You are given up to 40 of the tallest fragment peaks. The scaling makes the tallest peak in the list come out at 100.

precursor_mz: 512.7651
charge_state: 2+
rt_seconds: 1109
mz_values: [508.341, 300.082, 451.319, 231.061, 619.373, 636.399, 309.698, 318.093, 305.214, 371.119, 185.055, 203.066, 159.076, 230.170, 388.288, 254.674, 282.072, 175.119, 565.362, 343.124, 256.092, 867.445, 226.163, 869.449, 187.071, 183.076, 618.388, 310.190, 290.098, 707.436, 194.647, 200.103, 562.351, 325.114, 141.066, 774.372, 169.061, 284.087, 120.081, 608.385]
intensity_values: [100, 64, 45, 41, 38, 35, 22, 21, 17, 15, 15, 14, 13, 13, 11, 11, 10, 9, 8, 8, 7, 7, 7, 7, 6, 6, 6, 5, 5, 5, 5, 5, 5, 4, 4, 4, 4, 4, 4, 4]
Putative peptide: DDSAQGK[TMTpro] (very strong, 99%)
Monoisotopic mass: 1023.5157 Da; Precursor mass error: -0.1 ppm; Share of listed intensity explained: 70%; Backbone bonds with an ion: 5 of 6; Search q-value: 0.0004; Source protein: Transcription factor A, mitochondrial (Tfam, P40630); Precursor neutral mass: 1023.516 Da
Interpreted peaks: y2 (508.341), b3-H2O (300.082), y1 (451.319), b2 (231.061), y3-NH3 (619.373), y3 (636.399), b3 (318.093), cleaved tag (305.214), b4-H2O (371.119), a2 (203.066), internal SA (159.076), y3-H2O (618.388), a3 (290.098), y4 (707.436), internal AQ (200.103), internal SA-H2O (141.066)

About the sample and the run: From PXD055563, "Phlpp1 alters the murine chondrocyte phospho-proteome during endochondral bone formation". The sample was prepared from Mus musculus. Conditions of this sample: material: chondrocytes; extract: total protein (unenriched); fraction: 05. The digest was prepared with trypsin. Note that the instrument was Orbitrap Fusion Lumos.